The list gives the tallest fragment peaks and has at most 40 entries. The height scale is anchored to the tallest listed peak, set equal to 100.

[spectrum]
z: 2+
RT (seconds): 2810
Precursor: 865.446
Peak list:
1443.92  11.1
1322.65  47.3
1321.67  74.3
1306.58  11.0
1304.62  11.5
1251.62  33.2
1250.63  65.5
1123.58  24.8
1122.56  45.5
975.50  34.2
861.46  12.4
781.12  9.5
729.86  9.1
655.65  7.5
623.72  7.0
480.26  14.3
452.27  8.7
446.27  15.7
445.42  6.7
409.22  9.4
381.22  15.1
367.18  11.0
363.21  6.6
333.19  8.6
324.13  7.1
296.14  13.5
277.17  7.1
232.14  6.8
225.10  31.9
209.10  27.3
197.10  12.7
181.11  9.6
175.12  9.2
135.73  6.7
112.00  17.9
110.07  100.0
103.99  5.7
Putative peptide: IASHAQFNGMNLLTGR
Certainty: tentative
Other candidates: IASHAQFNGMNILTGR (tentative)
I/L variants: identical fragment masses.
Neutral mass: 1728.877 Da
Identified fragments under the best match: 175.12 y_1 +R, 232.14 y_2 +G, 333.19 y_3 +T, 446.27 y_4 +L, 861.46 y_8, 975.50 y_9 +N, 1122.56 y_10 +F, 1250.63 y_11 +Q, 1321.67 y_12 +A, 729.86 y_13++ +H, 409.22 b_4, 480.26 b_5 +A, 1304.62 y_12-NH3, 381.22 a_4, 181.11 internal HA-CO, 197.10 internal SH-CO, 209.10 internal HA, 225.10 internal SH, 296.14 internal ASH, 110.07 imm(H)

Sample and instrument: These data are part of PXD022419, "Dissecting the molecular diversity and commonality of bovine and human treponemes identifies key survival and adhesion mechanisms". Recorded for this sample: organism: Treponema pedis; material: cell pellet. Digestion of the proteins employed trypsin. Measured on Q Exactive.